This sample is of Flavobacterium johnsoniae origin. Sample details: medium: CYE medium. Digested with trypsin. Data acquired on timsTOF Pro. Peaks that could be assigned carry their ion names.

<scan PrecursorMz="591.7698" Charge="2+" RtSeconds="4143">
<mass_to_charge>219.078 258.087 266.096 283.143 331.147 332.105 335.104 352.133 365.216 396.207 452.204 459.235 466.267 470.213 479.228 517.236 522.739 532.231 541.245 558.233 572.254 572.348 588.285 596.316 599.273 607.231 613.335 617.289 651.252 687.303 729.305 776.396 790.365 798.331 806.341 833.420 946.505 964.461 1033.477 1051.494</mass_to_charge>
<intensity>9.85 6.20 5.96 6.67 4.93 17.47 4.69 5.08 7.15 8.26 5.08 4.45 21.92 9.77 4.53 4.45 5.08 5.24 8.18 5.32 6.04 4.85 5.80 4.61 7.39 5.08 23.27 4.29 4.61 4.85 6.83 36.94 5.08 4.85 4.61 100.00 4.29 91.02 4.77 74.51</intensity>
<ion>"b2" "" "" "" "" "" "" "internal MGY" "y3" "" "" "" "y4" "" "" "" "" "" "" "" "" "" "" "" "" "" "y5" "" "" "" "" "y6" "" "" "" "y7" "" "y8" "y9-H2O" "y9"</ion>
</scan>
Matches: {"MSMGYFTFAK": "99%"}
PTMs: none | Monoisotopic mass: 1181.5249 Da | Cleavages seen: 7 of 9 | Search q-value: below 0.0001 | Precursor neutral mass: 1181.525 Da